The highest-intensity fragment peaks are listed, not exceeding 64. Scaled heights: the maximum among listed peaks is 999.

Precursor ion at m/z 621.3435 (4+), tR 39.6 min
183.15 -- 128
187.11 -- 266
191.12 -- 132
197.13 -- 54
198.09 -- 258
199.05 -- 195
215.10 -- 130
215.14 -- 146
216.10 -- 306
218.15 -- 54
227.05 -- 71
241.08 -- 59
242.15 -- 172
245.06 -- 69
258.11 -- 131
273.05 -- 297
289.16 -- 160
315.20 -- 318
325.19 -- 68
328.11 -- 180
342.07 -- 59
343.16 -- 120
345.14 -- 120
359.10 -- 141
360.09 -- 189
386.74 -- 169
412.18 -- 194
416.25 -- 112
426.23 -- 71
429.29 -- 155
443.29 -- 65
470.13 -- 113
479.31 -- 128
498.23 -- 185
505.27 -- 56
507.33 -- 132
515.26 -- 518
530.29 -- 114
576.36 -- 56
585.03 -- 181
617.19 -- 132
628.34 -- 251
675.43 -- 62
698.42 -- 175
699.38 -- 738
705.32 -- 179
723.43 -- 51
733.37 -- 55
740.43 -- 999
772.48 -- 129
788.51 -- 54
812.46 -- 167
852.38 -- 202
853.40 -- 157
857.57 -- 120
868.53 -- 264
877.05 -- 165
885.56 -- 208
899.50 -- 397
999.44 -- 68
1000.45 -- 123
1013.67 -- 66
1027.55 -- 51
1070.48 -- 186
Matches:
1. C(+39.99)ESQELPPRKPPVIKPINTPAK | 40%
Neutral mass: 2481.345 Da
Marked peaks: y7 = 740.43, y3 = 315.20, b2 = 273.05, y8 = 868.53, b3 = 360.09, y16(3+) = 585.03, y16(2+) = 877.05, b5 = 617.19, int(PPRK) = 479.31, int(ESQ) = 345.14, y5 = 530.29, b4-18 = 470.13, y4 = 416.25, int(PINT) = 426.23, a2 = 245.06, int(PIN) = 325.19, int(PRKPPV) = 675.43, b3-18 = 342.07, int(PPRKP) = 576.36, y2 = 218.15

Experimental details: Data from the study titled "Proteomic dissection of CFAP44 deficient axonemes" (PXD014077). Sample from Leishmania mexicana MHOM/GT/2001/U1103. The sample: strain: MHOM/GT/2001/U1103 Cas9 T7; material: flagellar skeletons (axonemes) of promastigotes; genotype: parental (Cas9 T7); extract: detergent- and salt-insoluble flagellar skeleton fraction. Proteins were digested with trypsin. Measured on Q Exactive (HCD).